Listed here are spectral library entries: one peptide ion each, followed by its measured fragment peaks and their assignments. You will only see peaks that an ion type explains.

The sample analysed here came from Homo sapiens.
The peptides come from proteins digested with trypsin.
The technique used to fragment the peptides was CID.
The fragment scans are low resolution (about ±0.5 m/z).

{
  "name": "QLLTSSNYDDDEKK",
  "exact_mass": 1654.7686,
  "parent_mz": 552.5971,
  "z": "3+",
  "peak_list": [[260.15, 4, "y4^2"], [275.16, 8, "y2"], [317.66, 7, "y5^2"], [375.22, 4, "y6^2"], [438.30, 7, "b4-H2O"], [439.21, 14, "b4-NH3"], [440.29, 3, "b4-NH3+i"], [456.84, 11, "y7^2"], [472.25, 25, "y12^3"], [513.78, 9, "y8^2"], [519.33, 2, "y4"], [543.49, 8, "b5"], [544.40, 4, "b5+i"], [600.88, 73, "y10^2"], [612.33, 5, "b6-H2O"], [634.31, 8, "y5"], [635.48, 2, "y5+i"], [651.42, 100, "y11^2"], [708.03, 78, "y12^2"], [726.38, 20, "b7-H2O"], [731.41, 4, "y6-H2O"], [749.38, 22, "y6"], [750.42, 4, "y6+i"], [764.54, 4, "y13^2"], [889.53, 4, "b8-H2O"], [890.40, 1, "b8-H2O+i"], [912.44, 7, "y7"], [913.44, 3, "y7+i"], [1004.48, 4, "b9-H2O"], [1005.55, 2, "b9-H2O+i"], [1234.58, 3, "b11-H2O"], [1235.62, 2, "b11-H2O+i"]]
}
Confidence: high, 99%